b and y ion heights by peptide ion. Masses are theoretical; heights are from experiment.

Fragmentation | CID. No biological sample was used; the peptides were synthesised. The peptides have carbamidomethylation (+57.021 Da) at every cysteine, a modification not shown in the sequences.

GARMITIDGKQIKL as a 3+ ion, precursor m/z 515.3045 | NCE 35
187.144;9.5% y3++
251.173;7.1% y4++
260.197;11.9% y2
265.149;1.2% b5++
285.167;10.7% b3
315.673;13.1% b6++
343.732;85.7% y6++
372.215;11.9% b7++
373.281;11.9% y3
401.245;25.0% y7++
416.207;9.5% b4
429.729;16.7% b8++
457.787;14.3% y8++
458.239;17.9% b9++
501.340;38.1% y4
508.311;6.0% y9++
529.292;28.6% b5
564.853;2.4% y10++
586.316;21.4% b11++
629.434;11.9% y5
630.339;65.5% b6
642.858;96.4% b12++
686.456;20.2% y6
706.906;100.0% b13++
708.424;20.2% y12++
743.423;28.6% b7
801.483;39.3% y7
858.450;51.2% b8
914.567;4.8% y8
915.472;8.3% b9
1043.567;4.8% b10

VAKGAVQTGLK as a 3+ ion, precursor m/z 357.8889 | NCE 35
171.113;10.3% b2
209.637;3.4% y4++
263.671;20.7% b6++
273.666;13.8% y5++
317.218;17.2% y3
323.200;3.4% y6++
327.700;44.8% b7++
378.224;6.9% b8++
418.266;65.5% y4
427.266;10.3% b5
451.277;51.7% y9++
486.795;100.0% y10++
526.335;17.2% b6
546.325;27.6% y5

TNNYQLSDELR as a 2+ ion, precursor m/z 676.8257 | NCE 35
216.098;17.0% b2
288.203;15.0% y2
330.141;8.0% b3
417.246;13.0% y3
430.727;5.0% y7++
493.204;38.0% b4
512.259;3.0% y8++
532.273;30.0% y4
569.280;17.0% y9++
619.305;100.0% y5
621.263;22.0% b5
626.302;4.0% y10++
732.389;86.0% y6
734.347;22.0% b6
821.379;5.0% b7
860.447;91.0% y7
936.406;8.0% b8
1023.511;41.0% y8
1065.448;6.0% b9
1137.553;52.0% y9
1178.532;10.0% b10